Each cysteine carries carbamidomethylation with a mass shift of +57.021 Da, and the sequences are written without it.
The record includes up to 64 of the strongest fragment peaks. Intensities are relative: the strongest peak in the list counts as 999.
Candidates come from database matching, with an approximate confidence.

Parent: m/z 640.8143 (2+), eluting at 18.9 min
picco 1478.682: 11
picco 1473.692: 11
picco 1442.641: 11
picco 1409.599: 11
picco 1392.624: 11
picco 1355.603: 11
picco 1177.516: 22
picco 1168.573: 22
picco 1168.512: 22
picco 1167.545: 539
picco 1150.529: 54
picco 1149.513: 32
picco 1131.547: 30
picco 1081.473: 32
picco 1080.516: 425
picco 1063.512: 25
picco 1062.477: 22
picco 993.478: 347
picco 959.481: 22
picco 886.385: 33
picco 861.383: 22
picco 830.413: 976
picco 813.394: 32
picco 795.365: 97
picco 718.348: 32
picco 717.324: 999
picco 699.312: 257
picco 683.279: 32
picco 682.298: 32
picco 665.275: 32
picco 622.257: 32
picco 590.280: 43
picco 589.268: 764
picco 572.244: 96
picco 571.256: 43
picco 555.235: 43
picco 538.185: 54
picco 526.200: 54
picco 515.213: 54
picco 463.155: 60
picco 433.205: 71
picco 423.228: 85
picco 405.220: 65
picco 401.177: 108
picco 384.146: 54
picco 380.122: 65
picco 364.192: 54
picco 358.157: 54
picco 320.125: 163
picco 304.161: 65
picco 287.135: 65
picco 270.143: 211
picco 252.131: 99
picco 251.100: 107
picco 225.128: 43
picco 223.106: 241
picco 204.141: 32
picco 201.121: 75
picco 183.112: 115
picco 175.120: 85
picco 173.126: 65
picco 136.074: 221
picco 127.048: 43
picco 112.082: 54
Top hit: LSSYLQGNNER, 0.99
Modifications: none
Chemical formula: C53H85N17O20
Share of listed intensity explained: 74%
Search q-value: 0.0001
From protein: Heme binding protein 2 (HEBP2, A0A5F9CGP7)
Location: 69-79
Protein's organism: Oryctolagus cuniculus
Order not fixed by the main ion series: G7-N9
Fragment assignments: Y immonium (136.074); a2 (173.126); y1 (175.120); b2-H2O (183.112); b2 (201.121); b3-H2O (270.143); y2-NH3 (287.135); y2 (304.161); y3-NH3 (401.177); b4-H2O (433.205); y4-NH3 (515.213); y5-H2O (571.256); y5-NH3 (572.244); y5 (589.268); y6-H2O (699.312); y6 (717.324); y7-NH3 (813.394); y7 (830.413); y8 (993.478); y9-H2O (1062.477); y9 (1080.516); y10-H2O (1149.513); y10-NH3 (1150.529); y10 (1167.545)

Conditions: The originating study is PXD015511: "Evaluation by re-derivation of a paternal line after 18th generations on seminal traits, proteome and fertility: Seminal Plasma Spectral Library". The biological source of the sample is Oryctolagus cuniculus. Sample conditions: strain: paternal line R; material: seminal plasma; extract: 1D SDS-PAGE gel slices, in-gel trypsin digest. The proteins were cleaved with trypsin. Recorded on TripleTOF 5600.